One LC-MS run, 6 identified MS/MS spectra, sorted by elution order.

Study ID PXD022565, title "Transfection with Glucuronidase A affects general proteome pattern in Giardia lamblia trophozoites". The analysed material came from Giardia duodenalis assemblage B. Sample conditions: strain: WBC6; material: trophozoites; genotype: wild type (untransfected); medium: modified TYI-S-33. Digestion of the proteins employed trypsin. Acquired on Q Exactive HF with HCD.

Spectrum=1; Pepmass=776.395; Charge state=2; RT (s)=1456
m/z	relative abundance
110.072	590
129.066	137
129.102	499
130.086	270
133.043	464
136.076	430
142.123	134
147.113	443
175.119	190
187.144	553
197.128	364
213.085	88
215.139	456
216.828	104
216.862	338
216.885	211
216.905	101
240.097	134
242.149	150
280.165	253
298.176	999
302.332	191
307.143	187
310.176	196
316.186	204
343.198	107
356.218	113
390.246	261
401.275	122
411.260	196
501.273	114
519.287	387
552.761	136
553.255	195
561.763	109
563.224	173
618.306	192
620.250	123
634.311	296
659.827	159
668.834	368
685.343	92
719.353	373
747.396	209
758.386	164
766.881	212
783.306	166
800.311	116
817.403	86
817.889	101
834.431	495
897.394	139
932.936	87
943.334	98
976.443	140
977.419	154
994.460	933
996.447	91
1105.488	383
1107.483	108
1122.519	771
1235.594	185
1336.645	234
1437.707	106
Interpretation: ITTLQC(+57.02)SLDESRK picked at isotope +1
How sure: 0.99
Monoisotopic mass: 1549.7770 Da; Cleavages seen: 11 of 12; Observed mass: 1550.775 Da (M+1 peak)
What each peak is:
147.113,y1+
390.246,y3+
519.287,y4+
634.311,y5+
747.396,y6+
834.431,y7+
994.460,y8+
1122.519,y9+
561.763,y9++
1235.594,y10+
618.306,y10++
1336.645,y11+
668.834,y11++
1437.707,y12+
719.353,y12++
215.139,b2+
316.186,b3+
129.102,y1-H2O+
130.086,y1-NH3+
501.273,y4-H2O+
817.403,y7-NH3+
976.443,y8-H2O+
1105.488,y9-NH3+
552.761,y9-H2O++
553.255,y9-NH3++
659.827,y11-H2O++
197.128,b2-H2O+
298.176,b3-H2O+
411.260,b4-H2O+
187.144,a2+
242.149,internal LQ
343.198,internal TLQ
133.043,Imm-C(cam)

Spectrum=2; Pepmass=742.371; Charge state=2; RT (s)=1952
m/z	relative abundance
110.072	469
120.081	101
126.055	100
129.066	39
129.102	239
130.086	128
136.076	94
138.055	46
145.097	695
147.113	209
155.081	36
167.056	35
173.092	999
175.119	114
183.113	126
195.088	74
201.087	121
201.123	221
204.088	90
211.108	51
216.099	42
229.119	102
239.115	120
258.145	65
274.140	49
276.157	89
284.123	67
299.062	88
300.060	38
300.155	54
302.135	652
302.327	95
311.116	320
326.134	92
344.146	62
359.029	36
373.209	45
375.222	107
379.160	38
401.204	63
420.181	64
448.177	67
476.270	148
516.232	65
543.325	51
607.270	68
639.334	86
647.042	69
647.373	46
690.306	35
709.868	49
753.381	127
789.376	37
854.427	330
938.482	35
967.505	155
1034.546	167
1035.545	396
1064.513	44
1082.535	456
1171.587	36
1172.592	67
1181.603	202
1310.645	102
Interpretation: TAEVDLTNYTVEK picked at isotope +1
How sure: 0.99
Monoisotopic mass: 1481.7250 Da; Cleavages seen: 11 of 12; Observed mass: 1482.727 Da (M+1 peak)
What each peak is:
147.113,y1+
276.157,y2+
375.222,y3+
476.270,y4+
639.334,y5+
753.381,y6+
854.427,y7+
967.505,y8+
1082.535,y9+
1181.603,y10+
1310.645,y11+
173.092,b2+
302.135,b3+
401.204,b4+
516.232,b5+
129.102,y1-H2O+
130.086,y1-NH3+
258.145,y2-H2O+
1064.513,y9-H2O+
155.081,b2-H2O+
284.123,b3-H2O+
145.097,a2+
274.140,a3+
373.209,a4+
183.113,internal TV-H2O
201.087,internal AE
201.123,internal TV
211.108,internal EV-H2O
216.099,internal TN
229.119,internal EV
300.155,internal AEV
326.134,internal EVD-H2O
344.146,internal EVD
379.160,internal TNY
136.076,Imm-Y

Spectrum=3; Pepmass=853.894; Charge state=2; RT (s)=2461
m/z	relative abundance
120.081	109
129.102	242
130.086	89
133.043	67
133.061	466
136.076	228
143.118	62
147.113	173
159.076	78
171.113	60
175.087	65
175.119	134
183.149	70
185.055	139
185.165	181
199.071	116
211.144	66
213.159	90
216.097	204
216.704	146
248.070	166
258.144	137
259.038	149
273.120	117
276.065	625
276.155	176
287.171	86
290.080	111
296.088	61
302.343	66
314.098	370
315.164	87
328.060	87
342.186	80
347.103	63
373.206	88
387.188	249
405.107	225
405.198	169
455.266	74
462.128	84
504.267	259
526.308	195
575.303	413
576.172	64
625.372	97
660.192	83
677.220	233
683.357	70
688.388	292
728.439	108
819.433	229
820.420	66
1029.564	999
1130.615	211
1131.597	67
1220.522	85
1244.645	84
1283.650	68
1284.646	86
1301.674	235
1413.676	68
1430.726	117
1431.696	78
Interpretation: DC(+57.02)EGNTPLMLAVEEK picked at isotope +1
How sure: 0.99
Monoisotopic mass: 1704.7699 Da; Cleavages seen: 12 of 14; Observed mass: 1705.773 Da (M+1 peak)
What each peak is:
147.113,y1+
276.155,y2+
405.198,y3+
504.267,y4+
575.303,y5+
688.388,y6+
819.433,y7+
1029.564,y9+
1130.615,y10+
1244.645,y11+
1301.674,y12+
1430.726,y13+
276.065,b2+
405.107,b3+
462.128,b4+
576.172,b5+
677.220,b6+
129.102,y1-H2O+
130.086,y1-NH3+
258.144,y2-H2O+
387.188,y3-H2O+
1284.646,y12-NH3+
660.192,b6-NH3+
248.070,a2+
143.118,internal AV-CO
171.113,internal AV
183.149,internal PL-CO
211.144,internal PL
216.097,internal NT
273.120,internal GNT
290.080,internal C(+57.02)E
342.186,internal PLM
347.103,internal C(+57.02)EG
455.266,internal PLML
526.308,internal PLMLA
625.372,internal PLMLAV
133.043,Imm-C(cam)

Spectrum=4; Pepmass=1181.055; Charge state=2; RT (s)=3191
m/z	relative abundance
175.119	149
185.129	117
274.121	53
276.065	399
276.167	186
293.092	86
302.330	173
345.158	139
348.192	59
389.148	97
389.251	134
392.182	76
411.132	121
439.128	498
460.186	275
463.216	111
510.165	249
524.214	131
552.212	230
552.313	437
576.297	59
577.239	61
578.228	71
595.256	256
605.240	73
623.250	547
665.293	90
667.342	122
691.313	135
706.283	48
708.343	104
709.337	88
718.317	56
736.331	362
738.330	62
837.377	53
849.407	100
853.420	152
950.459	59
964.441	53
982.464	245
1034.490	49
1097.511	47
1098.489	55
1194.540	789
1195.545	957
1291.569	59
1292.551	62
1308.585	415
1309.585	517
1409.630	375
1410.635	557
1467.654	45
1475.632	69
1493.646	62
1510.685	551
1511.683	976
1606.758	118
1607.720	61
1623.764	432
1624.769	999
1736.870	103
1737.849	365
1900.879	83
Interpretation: AIC(+57.02)DYILTTNPDEWDYITR picked at isotope +2
How sure: 0.99
Monoisotopic mass: 2358.0838 Da; Cleavages seen: 16 of 18; Observed mass: 2360.095 Da (M+2 peak)
What each peak is:
175.119,y1+
276.167,y2+
389.251,y3+
552.313,y4+
667.342,y5+
853.420,y6+
982.464,y7+
1194.540,y9+
1308.585,y10+
1409.630,y11+
1510.685,y12+
1623.764,y13+
185.129,b2+
345.158,b3+
460.186,b4+
623.250,b5+
736.331,b6+
849.407,b7+
950.459,b8+
964.441,y7-H2O+
1291.569,y10-NH3+
1493.646,y12-NH3+
605.240,b5-H2O+
718.317,b6-H2O+
595.256,a5+
708.343,a6+
274.121,internal IC(+57.02)
276.065,internal C(+57.02)D
389.148,internal IC(+57.02)D
392.182,internal DYI
439.128,internal C(+57.02)DY
552.212,internal IC(+57.02)DY
1195.545,y9+ iso1
1309.585,y10+ iso1
1410.635,y11+ iso1
1511.683,y12+ iso1
1624.769,y13+ iso1

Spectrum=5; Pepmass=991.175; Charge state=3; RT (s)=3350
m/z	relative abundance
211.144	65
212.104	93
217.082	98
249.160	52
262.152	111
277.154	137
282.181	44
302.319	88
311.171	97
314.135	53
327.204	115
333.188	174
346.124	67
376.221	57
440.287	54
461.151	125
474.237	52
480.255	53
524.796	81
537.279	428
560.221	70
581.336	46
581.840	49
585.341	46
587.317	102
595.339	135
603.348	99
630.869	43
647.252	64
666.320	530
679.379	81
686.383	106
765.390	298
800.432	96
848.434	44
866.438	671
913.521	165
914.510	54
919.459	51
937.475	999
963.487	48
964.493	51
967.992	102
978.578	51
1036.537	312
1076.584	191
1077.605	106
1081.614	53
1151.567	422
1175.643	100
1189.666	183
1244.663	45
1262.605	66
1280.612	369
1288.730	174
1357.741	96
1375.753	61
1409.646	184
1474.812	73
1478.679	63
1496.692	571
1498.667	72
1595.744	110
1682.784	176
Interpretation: IPTKYPNVYLVSVSEEDVATVEGFASR picked at isotope +1
How sure: 0.99
Monoisotopic mass: 2969.5022 Da; Cleavages seen: 21 of 26; Observed mass: 2970.503 Da (M+1 peak)
What each peak is:
262.152,y2+
333.188,y3+
480.255,y4+
537.279,y5+
666.320,y6+
765.390,y7+
866.438,y8+
937.475,y9+
1036.537,y10+
1151.567,y11+
1280.612,y12+
1409.646,y13+
1496.692,y14+
1595.744,y15+
1682.784,y16+
211.144,b2+
440.287,b4+
603.348,b5+
913.521,b8+
1076.584,b9+
1189.666,b10+
595.339,b10++
1288.730,b11+
1375.753,b12+
1474.812,b13+
967.992,b17++
848.434,y8-H2O+
919.459,y9-H2O+
1262.605,y12-H2O+
1478.679,y14-H2O+
585.341,b5-H2O+
1357.741,b12-H2O+
679.379,b12-H2O++
212.104,internal PN
217.082,internal SE
249.160,internal YL-CO
277.154,internal YL
311.171,internal PNV
327.204,internal PTK
346.124,internal SEE
376.221,internal VYL
461.151,internal SEED
474.237,internal YPNV
587.317,internal PTKYP
686.383,internal PNVYLV

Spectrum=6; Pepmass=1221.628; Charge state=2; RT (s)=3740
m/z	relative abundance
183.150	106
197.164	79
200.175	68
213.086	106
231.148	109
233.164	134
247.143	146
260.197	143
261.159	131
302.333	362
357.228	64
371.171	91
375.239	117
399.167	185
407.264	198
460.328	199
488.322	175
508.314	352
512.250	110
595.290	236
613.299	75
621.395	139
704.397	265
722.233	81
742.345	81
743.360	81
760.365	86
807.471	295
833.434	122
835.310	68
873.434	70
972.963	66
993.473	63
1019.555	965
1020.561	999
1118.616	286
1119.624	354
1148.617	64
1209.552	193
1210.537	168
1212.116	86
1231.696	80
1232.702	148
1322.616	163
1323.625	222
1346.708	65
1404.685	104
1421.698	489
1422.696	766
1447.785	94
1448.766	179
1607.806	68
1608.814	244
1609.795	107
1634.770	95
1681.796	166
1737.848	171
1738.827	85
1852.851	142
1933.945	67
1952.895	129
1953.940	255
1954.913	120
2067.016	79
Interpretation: KVFITDEC(+57.02)TDIVPDWLTFLK picked at isotope +2
How sure: 0.99
Monoisotopic mass: 2439.2396 Da; Cleavages seen: 13 of 19; Observed mass: 2441.241 Da (M+2 peak)
What each peak is:
260.197,y2+
407.264,y3+
508.314,y4+
621.395,y5+
807.471,y6+
1019.555,y8+
1118.616,y9+
1231.696,y10+
1447.785,y12+
1607.806,y13+
1952.895,y16+
375.239,b3+
488.322,b4+
704.397,b6+
833.434,b7+
993.473,b8+
1209.552,b10+
1322.616,b11+
1421.698,b12+
357.228,b3-H2O+
1404.685,b12-NH3+
200.175,a2+
460.328,a4+
1212.116,parent-NH3++
399.167,internal PDW
512.250,internal PDWL
613.299,internal PDWLT
760.365,internal PDWLTF
1020.561,y8+ iso1
1119.624,y9+ iso1
1232.702,y10+ iso1
1323.625,b11+ iso1
1422.696,b12+ iso1
1608.814,y13+ iso1